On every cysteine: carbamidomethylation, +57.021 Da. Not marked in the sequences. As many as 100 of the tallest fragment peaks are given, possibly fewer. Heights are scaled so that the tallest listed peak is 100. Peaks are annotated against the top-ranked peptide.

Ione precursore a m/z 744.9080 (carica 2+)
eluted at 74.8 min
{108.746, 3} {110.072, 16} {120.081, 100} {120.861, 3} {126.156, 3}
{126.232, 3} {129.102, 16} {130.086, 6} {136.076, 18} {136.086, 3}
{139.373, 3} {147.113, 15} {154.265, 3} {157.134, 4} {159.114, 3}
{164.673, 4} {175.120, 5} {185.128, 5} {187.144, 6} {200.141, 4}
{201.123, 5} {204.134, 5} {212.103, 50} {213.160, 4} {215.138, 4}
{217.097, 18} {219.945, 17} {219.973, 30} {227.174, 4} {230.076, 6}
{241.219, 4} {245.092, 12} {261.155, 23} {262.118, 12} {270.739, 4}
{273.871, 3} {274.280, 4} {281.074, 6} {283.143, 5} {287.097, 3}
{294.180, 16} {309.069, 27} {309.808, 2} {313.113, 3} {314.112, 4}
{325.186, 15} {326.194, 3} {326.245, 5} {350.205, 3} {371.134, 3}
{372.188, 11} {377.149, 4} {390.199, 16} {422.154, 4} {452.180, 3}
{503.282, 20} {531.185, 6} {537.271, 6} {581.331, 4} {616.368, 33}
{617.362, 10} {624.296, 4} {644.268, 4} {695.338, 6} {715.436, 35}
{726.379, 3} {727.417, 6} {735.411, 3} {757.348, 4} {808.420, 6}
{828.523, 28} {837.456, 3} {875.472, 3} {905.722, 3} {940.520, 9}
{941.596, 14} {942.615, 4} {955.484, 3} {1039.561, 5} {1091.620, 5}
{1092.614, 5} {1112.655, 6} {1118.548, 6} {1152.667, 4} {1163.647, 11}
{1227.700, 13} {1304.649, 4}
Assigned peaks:
mz,ion
147.113,y1+ +K
204.134,y2+ +G
261.155,y3+ +G
390.199,y4+ +E
503.282,y5+ +L
616.368,y6+ +L
715.436,y7+ +V
828.523,y8+ +L
941.596,y9+ +L
1112.655,y11+ +GN
1227.700,y12+ +D
262.118,b2+ +FN
377.149,b3+ +D
129.102,y1-H2O+
130.086,y1-NH3+
372.188,y4-H2O+
245.092,b2-NH3+
531.185,b5-NH3+
644.268,b6-NH3+
757.348,b7-NH3+
213.160,internal LV
227.174,internal LL
230.076,internal ND
287.097,internal NDG
326.245,internal LLV
120.081,imm(F)
Candidate sequences:
1) FNDGNLLVLLEGGK	0.99
PTMs: none
Formula: C67H109N17O21
Theoretical neutral mass: 1487.7984 Da
Error: +2.0 ppm
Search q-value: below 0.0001
From protein: Xaa-Pro dipeptidase (Dip-C, Q9VG79)
Position in protein: 38-51
Species: Drosophila melanogaster
Precursor neutral mass: 1487.801 Da

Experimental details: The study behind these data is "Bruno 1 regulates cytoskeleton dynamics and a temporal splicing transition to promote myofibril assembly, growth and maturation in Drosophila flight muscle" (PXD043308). The sample was prepared from Drosophila melanogaster. Experimental condition: material: flight muscle. The proteins were cleaved with trypsin. Tandem mass spectra were obtained on Q Exactive HF by means of HCD fragmentation.